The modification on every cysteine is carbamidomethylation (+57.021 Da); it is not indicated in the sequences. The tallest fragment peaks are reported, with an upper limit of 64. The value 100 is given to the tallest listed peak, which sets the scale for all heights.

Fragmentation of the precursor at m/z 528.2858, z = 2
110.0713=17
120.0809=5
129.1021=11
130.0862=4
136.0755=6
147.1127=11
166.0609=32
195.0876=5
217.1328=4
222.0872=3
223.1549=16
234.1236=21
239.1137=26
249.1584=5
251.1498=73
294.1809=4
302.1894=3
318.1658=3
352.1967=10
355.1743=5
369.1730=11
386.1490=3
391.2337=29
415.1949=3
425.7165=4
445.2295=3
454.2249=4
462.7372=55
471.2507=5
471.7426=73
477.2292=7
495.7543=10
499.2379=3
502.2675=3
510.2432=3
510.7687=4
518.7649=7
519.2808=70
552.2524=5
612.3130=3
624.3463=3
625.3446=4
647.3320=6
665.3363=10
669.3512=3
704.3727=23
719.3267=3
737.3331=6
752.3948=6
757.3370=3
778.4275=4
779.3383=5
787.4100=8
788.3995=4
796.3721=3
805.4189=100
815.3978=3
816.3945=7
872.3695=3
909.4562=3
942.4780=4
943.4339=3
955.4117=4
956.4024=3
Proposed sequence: IHTGQQPFK
Match confidence: 0.99
Other contenders: none close
PTMs: none | Elemental formula: C48H74N14O13 | Calculated mass: 1054.5560 Da | Residues the ladder does not order: G4-Q6
Labelled peaks:
110.0713=17 "imm. H"
120.0809=5 "imm. F"
129.1021=11 "y1-H2O"
130.0862=4 "y1-NH3"
136.0755=6 "none"
147.1127=11 "y1"
166.0609=32 "none"
195.0876=5 "none"
217.1328=4 "none"
222.0872=3 "none"
223.1549=16 "a2"
234.1236=21 "none"
239.1137=26 "int(HT)"
249.1584=5 "none"
251.1498=73 "b2"
294.1809=4 "y2"
302.1894=3 "none"
318.1658=3 "none"
352.1967=10 "b3"
355.1743=5 "none"
369.1730=11 "none"
386.1490=3 "none"
391.2337=29 "y3"
415.1949=3 "int(TGQQ)"
425.7165=4 "none"
445.2295=3 "none"
454.2249=4 "none"
462.7372=55 "y8-H2O^2+"
471.2507=5 "none"
471.7426=73 "y8^2+"
477.2292=7 "none"
495.7543=10 "none"
499.2379=3 "none"
502.2675=3 "y4-NH3"
510.2432=3 "none"
510.7687=4 "none"
518.7649=7 "none"
519.2808=70 "none"
552.2524=5 "none"
612.3130=3 "none"
624.3463=3 "none"
625.3446=4 "none"
647.3320=6 "none"
665.3363=10 "b6"
669.3512=3 "none"
704.3727=23 "y6"
719.3267=3 "none"
737.3331=6 "none"
752.3948=6 "none"
757.3370=3 "none"
778.4275=4 "none"
779.3383=5 "none"
787.4100=8 "y7-H2O"
788.3995=4 "y7-NH3"
796.3721=3 "none"
805.4189=100 "y7"
815.3978=3 "none"
816.3945=7 "none"
872.3695=3 "none"
909.4562=3 "b8"
942.4780=4 "y8"
943.4339=3 "none"
955.4117=4 "none"
956.4024=3 "none"

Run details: Sample details: run type: standard; material: synthetic tryptic peptide pool. Acquisition: HCD on Orbitrap Fusion ETD. Sample: chemically synthesised peptides.